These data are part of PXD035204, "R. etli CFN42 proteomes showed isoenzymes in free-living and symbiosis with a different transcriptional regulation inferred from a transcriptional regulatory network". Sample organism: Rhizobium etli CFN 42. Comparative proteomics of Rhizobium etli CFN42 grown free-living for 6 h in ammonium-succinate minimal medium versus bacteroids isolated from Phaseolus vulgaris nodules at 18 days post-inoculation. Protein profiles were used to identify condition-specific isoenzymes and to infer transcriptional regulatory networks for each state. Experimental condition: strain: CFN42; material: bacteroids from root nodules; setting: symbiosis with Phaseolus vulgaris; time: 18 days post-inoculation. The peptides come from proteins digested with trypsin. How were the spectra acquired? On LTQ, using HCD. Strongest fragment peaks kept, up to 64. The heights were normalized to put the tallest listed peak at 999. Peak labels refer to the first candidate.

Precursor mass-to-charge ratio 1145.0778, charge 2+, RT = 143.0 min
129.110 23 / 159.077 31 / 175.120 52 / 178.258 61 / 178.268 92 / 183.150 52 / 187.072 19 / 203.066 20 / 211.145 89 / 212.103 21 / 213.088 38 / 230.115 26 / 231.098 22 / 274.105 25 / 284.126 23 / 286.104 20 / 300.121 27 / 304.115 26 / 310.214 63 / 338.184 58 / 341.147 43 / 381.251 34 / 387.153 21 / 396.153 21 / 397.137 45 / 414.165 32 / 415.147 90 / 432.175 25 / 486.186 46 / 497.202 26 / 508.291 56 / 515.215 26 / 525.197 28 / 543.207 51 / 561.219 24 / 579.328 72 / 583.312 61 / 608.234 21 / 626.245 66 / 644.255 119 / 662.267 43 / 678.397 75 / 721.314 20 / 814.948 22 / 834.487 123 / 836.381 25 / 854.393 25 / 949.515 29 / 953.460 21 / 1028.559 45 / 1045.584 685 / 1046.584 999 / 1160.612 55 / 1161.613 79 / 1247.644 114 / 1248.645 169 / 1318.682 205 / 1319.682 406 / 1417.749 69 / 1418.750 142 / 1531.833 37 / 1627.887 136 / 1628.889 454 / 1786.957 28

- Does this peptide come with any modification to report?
  No, none to report.

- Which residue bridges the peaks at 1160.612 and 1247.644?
  Gap of 87.032 observed, consistent with residue mass 87.032 for serine (S).

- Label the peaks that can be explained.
  - 1045.584: y10
- 1318.682: y13
- 1248.645: y12+i
- 1627.887: y16
- 834.487: y8
- 644.255: b7-18
- 1247.644: y12
- 415.147: b4-18
- 678.397: y6
- 579.328: y5
- 1417.749: y14
- 310.214: internal PLV
- 583.312: internal PLVASD
- 338.184: y2
- 508.291: y4
- 1160.612: y11
- 175.120: y1
- 543.207: b6-18
- 486.186: b5-18
- 1028.559: y10-17
- 662.267: b7
- 213.088: b2-18
- 381.251: internal PLVA
- 414.165: internal SDPN
- 300.121: b3-18
- 304.115: internal TSD
- 230.115: internal AGT
- 854.393: b9-18
- 274.105: internal SDA
- 561.219: b6
- 231.098: b2
- 953.460: b10-18
- 212.103: internal AGT-18
- 286.104: internal TSD-18

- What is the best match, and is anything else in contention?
  ETSDAGTPLVASDPNGVVAGIYR
ID confidence: firm
Lower-ranked matches: none found

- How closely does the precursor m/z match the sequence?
  theoretical_mz=1145.0715; error=+5.5 ppm.

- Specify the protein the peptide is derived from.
  Iron-sulfur cluster carrier protein (RHE_CH00859, Q2KBW6), residues 343 to 365.

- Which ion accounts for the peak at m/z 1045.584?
  The signal at m/z 1045.584 corresponds to y10, namely the last 10 residues (PNGVVAGIYR), charge 1+.

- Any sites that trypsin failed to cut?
  Zero missed sites.